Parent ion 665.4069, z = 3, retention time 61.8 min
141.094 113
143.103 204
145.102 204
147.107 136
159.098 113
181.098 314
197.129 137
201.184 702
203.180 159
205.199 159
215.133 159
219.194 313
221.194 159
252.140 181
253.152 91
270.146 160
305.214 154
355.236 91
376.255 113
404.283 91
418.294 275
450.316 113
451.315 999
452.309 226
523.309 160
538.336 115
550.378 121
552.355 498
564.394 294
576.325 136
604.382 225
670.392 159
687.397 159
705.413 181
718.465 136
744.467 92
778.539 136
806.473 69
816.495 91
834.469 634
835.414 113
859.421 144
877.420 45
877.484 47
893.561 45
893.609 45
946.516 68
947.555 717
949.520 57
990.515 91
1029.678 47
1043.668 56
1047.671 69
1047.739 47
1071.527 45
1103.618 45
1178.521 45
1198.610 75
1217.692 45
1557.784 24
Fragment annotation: 451.32 is y_1; 564.39 is y_2; 778.54 is y_4; 1047.67 is y_7; 418.29 is b_1; 604.38 is b_2; 705.41 is b_3; 834.47 is b_4; 947.56 is b_5; 1029.68 is y_7-H2O; 806.47 is a_4; 270.15 is int PTA; 305.21 is whole tag
Hits:
1. [iTRAQ8plex]-LWTEIPTAITIK[iTRAQ8plex] (confidence 99%)
Theoretical neutral mass: 1993.2073 Da; Precursor error: -4.2 ppm

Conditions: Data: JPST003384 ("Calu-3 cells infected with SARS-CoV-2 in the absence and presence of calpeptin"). The specimen is from Homo sapiens. Enzyme used for proteolysis: trypsin. For these measurements the instrument was TripleTOF 5600.